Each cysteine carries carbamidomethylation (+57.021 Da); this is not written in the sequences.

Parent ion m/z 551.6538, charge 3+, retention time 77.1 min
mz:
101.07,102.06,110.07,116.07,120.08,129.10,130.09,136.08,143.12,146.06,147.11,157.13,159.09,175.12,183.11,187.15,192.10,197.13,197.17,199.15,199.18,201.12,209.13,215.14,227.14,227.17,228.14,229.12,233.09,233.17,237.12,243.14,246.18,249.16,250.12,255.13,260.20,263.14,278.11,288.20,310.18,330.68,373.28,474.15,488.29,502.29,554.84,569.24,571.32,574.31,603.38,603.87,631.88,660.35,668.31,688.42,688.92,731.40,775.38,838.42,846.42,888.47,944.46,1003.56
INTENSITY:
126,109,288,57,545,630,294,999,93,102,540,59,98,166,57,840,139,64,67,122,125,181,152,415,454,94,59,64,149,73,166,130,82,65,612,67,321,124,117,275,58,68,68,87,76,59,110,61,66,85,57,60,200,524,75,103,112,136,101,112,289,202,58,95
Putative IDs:
1. NYIGPHDKIELILK, probability 99%
Modified residues: none | Chemical formula: C77H125N19O21 | Calculated monoisotopic mass: 1651.9297 Da | Precursor error: +5.9 ppm | Share of listed intensity explained: 45% | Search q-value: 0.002 | Protein's organism: Candida albicans | Observed mass: 1651.940 Da
Annotation:
mz,ion
102.06,imm. E
110.07,imm. H
129.10,y1-H2O
130.09,y1-NH3
136.08,imm. Y
147.11,y1
187.15,y3++
250.12,a2
260.20,y2
278.11,b2
373.28,y3
554.84,y9++
631.88,y11++
688.42,y12++
688.92,y12++ isotope

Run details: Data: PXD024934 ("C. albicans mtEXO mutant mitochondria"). Source species: Candida albicans. Peptides were produced with trypsin as the protease. The fragmentation method was HCD, and the measurements were made on LTQ Orbitrap Elite.